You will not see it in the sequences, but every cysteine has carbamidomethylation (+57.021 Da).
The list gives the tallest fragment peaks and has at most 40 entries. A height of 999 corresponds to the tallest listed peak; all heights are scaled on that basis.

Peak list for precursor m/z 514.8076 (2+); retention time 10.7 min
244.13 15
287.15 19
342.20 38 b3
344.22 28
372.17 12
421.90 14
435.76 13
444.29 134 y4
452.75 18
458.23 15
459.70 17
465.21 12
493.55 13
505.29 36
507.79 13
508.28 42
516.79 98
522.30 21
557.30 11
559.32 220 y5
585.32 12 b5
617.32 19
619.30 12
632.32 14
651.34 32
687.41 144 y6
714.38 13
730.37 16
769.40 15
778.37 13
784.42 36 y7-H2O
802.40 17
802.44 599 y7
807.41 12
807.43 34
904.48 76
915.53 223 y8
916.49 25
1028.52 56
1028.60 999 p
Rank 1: LIDKDGIVR (99%)
Calculated mass: 1027.6026 Da; Mass error: -1.9 ppm; Share of listed intensity explained: 76%; Backbone bonds with an ion: 5 of 8; Protein: Alkyl hydroperoxide reductase/ Thiol specific antioxidant/ Mal allergen (Amuc_1321, B2UKM2); Protein positions: 142-150; Species: Akkermansia muciniphila; Observed mass: 1027.601 Da

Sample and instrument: This sample is of Akkermansia muciniphila ATCC BAA-835 origin. Conditions of this sample: strain: ATCC BAA-835; treatment: monoculture; medium: BHI base medium; material: cell pellet; time: 24 h. Digestion enzyme: trypsin. The data come from timsTOF Pro.